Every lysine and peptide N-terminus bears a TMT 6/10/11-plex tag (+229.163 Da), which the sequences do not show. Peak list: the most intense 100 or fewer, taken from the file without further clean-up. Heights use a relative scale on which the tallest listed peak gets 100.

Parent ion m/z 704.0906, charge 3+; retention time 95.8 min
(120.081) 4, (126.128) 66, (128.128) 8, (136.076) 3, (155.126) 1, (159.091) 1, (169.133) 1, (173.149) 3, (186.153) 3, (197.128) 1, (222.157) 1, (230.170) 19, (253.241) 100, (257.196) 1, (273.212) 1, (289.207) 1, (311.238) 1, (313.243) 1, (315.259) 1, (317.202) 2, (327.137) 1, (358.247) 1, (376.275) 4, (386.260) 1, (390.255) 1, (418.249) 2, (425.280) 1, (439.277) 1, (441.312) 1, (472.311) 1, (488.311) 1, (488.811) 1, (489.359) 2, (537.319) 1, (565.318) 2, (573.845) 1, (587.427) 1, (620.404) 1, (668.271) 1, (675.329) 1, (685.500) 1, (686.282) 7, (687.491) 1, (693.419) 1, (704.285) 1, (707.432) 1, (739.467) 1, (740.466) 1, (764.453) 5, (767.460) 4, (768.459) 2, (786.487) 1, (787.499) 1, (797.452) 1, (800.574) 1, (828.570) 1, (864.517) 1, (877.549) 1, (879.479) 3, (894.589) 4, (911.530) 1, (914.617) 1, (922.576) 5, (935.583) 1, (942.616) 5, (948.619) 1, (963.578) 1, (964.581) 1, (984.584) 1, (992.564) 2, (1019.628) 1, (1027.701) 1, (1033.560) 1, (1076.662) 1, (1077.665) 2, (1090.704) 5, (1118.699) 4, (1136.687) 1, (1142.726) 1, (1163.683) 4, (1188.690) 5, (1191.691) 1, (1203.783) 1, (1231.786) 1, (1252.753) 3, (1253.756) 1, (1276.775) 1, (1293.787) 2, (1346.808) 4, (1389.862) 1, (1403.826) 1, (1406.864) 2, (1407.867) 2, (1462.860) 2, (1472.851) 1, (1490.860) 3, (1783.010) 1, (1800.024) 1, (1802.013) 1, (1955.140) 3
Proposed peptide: STFKPVIDGSMLK, high, 99%
Formula: C88[13C]12H167N18[15N]3O25S
Bonds covered: 12 of 12
Protein's organism: Homo sapiens
Stretches of unproven order: none
Matched peaks: y1 = 376.275; y2 = 489.359; y3 = 620.404; y4 = 707.432; y5 = 764.453; y6 = 879.479; y7 = 992.564; y9 = 1188.690; b1 = 317.202; b2 = 418.249; b3 = 565.318; b4 = 922.576; b5 = 1019.628; b6 = 1118.699; b7 = 1231.786; b8 = 1346.808; b9 = 1403.826; b10 = 1490.860; b9-H2O 2+ = 693.419; b10-H2O = 1472.851; a1 = 289.207; a2 = 390.255; a3 = 537.319; a6 = 1090.704; a7 = 1203.783; a10 = 1462.860; immonium F = 120.081; intact tag = 230.170; tag reporter = 126.128; tag reporter = 128.128

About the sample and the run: organism=Homo sapiens. Experimental condition: material: colon tissue (tumor and matched normal adjacent tissue); clinical group: colorectal cancer patient; extract: MHC class I immunoprecipitation (W6/32); tmt channels: normal adjacent tissue (126) and tumor (127N). For digestion, trypsin was used. Acquisition was done on Orbitrap Exploris 480.